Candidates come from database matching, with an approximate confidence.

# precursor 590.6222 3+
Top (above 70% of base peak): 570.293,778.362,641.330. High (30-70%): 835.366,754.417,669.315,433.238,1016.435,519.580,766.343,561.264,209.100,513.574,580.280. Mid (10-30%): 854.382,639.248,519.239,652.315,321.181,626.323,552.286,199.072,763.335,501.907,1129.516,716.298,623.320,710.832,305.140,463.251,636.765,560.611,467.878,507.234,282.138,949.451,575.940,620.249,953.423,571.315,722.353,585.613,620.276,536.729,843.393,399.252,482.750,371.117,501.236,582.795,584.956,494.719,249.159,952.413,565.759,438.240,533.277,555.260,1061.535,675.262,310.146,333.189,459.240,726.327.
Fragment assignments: internal AH 209.100 | y4 433.238 | y8^2 459.240 | y5-H2O 552.286 | y5 570.293 | b5 580.280 | y6-H2O 623.320 | y6 641.330 | b12^2 669.315 | b13-H2O^2 710.832 | y7 754.417 | b7 766.343 | y14^2 778.362 | b8-H2O 835.366 | b9 1016.435 | y10 1061.535 | b10 1129.516
Best match: TLHNNEGSYLAHTQGK
Assignment confidence: 99%
Modified residues: none | Chemical formula: C75H116N24O26 | Mass error: -2.5 ppm | Intensity explained: 43% | Backbone bonds with an ion: 9 of 15 | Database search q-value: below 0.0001 | Taxon: Homo sapiens | Neutral mass: 1768.845 Da

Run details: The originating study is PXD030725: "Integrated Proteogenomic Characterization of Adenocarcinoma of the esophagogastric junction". Sampled organism(s): Homo sapiens. Recorded for this sample: material: esophagogastric junction tissue. Proteolysis: trypsin. Source instrument: autoflex.